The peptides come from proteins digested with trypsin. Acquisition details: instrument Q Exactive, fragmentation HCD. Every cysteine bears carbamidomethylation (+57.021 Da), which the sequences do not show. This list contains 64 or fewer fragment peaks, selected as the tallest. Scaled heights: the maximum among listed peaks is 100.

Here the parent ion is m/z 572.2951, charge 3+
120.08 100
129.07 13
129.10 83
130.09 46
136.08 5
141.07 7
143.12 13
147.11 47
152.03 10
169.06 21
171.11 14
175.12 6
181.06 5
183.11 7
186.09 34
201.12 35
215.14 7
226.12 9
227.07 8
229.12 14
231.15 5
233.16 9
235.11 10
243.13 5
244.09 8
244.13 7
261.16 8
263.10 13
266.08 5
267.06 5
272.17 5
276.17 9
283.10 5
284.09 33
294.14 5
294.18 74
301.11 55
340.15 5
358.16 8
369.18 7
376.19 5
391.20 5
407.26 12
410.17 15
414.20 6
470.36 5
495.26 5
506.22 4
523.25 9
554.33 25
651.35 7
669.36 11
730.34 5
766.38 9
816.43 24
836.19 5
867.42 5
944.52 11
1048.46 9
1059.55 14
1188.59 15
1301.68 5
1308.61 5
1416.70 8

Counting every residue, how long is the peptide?
Residues: 14.

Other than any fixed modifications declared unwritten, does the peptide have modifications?
No modification to report.

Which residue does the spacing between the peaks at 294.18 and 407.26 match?
The gap comes to 113.08. The residue that fits is leucine or isoleucine (L/I), residue mass 113.08.

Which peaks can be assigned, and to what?
120.08 (imm. F), 129.10 (y1-H2O), 130.09 (y1-NH3), 143.12 (a2), 147.11 (y1), 171.11 (b2), 186.09 (internal-GQ), 201.12 (internal-DL-CO), 215.14 (internal-LE-CO), 229.12 (internal-DL), 233.16 (internal-FL-CO), 235.11 (internal-FD-CO), 243.13 (internal-LE), 244.09 (internal-QD), 244.13 (internal-DK), 261.16 (internal-FL), 263.10 (internal-FD), 276.17 (y2-H2O), 294.18 (y2), 301.11 (internal-GQD), 340.15 (internal-DLE-H2O), 358.16 (internal-DLE), 376.19 (internal-DFL), 391.20 (internal-DKF), 407.26 (y3), 410.17 (internal-FDF), 414.20 (b4), 506.22 (internal-DKFD), 523.25 (internal-FDFL), 554.33 (y4), 669.36 (y5), 816.43 (y6), 944.52 (y7), 1059.55 (y8), 1188.59 (y9), 1301.68 (y10), 1308.61 (b11), 1416.70 (y11)

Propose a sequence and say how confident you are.
IGQDLEDKFDFLFK
Est. probability: 99%

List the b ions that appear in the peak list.
b2, b4 and b11.